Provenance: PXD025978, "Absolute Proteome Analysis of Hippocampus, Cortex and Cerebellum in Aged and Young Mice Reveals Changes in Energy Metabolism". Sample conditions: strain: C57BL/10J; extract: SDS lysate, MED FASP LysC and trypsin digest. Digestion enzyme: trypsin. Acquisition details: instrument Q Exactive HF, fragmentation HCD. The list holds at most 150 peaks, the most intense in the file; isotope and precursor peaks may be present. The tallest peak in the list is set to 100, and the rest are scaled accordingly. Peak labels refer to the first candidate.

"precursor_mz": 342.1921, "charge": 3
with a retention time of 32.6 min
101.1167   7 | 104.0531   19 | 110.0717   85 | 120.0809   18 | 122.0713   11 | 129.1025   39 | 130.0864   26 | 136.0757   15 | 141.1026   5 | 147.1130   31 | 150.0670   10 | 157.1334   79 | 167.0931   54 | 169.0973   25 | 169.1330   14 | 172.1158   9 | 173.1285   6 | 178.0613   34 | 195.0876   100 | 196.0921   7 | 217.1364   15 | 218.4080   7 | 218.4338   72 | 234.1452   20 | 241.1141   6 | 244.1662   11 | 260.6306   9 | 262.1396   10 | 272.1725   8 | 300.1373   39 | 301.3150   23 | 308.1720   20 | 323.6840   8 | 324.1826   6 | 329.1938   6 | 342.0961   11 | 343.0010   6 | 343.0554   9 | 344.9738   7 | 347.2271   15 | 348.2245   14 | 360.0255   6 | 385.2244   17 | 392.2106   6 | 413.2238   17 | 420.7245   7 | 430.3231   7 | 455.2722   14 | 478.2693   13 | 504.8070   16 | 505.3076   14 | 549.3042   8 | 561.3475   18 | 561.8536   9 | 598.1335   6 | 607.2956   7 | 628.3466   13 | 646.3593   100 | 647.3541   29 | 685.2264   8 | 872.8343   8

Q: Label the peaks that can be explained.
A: 147.11 is y1 +K; 234.15 is y2 +S; 347.23 is y3 +L; 478.27 is y4 +M; 549.30 is y5 +A; 646.36 is y6 +P; 323.68 is y6(2+); 392.21 is y7(2+) +H; 420.72 is y8(2+) +G; 129.10 is y1-H2O; 130.09 is y1-NH3; 628.35 is y6-H2O; 157.13 is a2; 300.14 is int. PAM; 308.17 is int. LGH; 413.22 is int. PAML; 104.05 is Imm-M; 110.07 is Imm-H; 324.18 is y6(2+) 13C

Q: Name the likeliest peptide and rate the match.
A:
1. ALGHPAMLSK - secure

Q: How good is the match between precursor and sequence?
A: Referenced to the computed m/z of 342.1918, the error is +0.9 ppm.